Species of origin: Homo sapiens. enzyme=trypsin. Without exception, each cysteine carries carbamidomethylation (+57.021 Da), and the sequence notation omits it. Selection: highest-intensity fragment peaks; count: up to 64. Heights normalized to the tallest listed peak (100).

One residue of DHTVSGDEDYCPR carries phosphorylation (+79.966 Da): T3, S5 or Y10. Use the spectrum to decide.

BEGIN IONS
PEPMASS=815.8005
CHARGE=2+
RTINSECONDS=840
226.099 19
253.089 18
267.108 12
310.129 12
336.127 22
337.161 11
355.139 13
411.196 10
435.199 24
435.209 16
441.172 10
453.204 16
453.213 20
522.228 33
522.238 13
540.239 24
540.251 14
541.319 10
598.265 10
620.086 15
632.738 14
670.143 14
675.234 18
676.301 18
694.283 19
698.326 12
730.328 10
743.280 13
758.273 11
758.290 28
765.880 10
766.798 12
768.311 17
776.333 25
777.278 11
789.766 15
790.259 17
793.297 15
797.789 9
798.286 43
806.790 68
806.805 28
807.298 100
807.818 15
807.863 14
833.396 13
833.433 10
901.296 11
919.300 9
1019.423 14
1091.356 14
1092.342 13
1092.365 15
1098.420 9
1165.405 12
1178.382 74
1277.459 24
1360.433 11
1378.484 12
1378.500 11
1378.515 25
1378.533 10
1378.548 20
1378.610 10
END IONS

The ions b5+ at 540.239, y4+ at 675.234 and y5+ at 790.259 fit Y10 and not S5. Evidence: b5+ at 540.239, y9+ at 1178.382 and y10+ at 1277.459. Fits Y10. Does not fit T3. The peptide is DHTVSGDEDY[+79.9663]CPR; the site is Y10.

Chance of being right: 99%
Fragment annotation: b2+ 253.089, b3-H2O+ 336.127, b4-H2O+ 435.199, b4+ 453.213, b5-H2O+ 522.228, b5+ 540.239, y4+ 675.234, b7-H2O+ 694.283, y12++ 758.290, precursor-H3PO4++ 766.798, y5+ 790.259, precursor-H2O++ 806.790, precursor-NH3++ 807.298, y6-H2O+ 901.296, y6+ 919.300, y8+ 1091.356, y8+ M+1 1092.365, y9+ 1178.382, y10+ 1277.459, y11+ 1378.500